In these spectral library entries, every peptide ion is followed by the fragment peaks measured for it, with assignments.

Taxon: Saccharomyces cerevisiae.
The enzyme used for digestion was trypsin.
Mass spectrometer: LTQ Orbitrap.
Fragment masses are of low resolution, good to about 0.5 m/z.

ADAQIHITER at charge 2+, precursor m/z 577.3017
    567.64|1.00
    484.29|0.99 y8++
    559.47|0.84
    655.33|0.75 y5+
    565.30|0.68
    568.61|0.64
    540.69|0.54
    558.57|0.52
    562.57|0.49
    554.81|0.42
    547.62|0.39
    566.22|0.39
    563.54|0.37
    541.37|0.33
    768.56|0.32 y6+
    484.89|0.32
    561.17|0.29
    556.06|0.29
    405.27|0.26 y3+
    518.43|0.22 y4+
    504.91|0.21
    656.46|0.21 y5+ M+1
    552.50|0.20
    564.34|0.19
    531.80|0.19
    546.61|0.18
    549.75|0.17
    681.43|0.17
    553.86|0.16
    749.49|0.16 b7+
    532.59|0.15
    542.13|0.15
    769.52|0.14 y6+ M+1
    553.25|0.13
    440.22|0.13
    499.16|0.13 b5+
    636.43|0.12 b6+
    557.29|0.12
    550.70|0.11
    523.50|0.11
    566.90|0.10
    496.05|0.09
    543.81|0.08
    531.18|0.08
    569.62|0.08
    537.85|0.08
    551.42|0.08
    561.79|0.07
    631.24|0.07
    750.54|0.07
    522.51|0.07
    466.94|0.07
    529.34|0.07
    368.24|0.06 b4-H2O+
    533.64|0.06
    657.46|0.06
    200.16|0.06
    468.96|0.06
    528.46|0.06
    475.63|0.05
    671.27|0.05
    646.74|0.05
    548.48|0.05
    544.64|0.05
Reliability: almost certain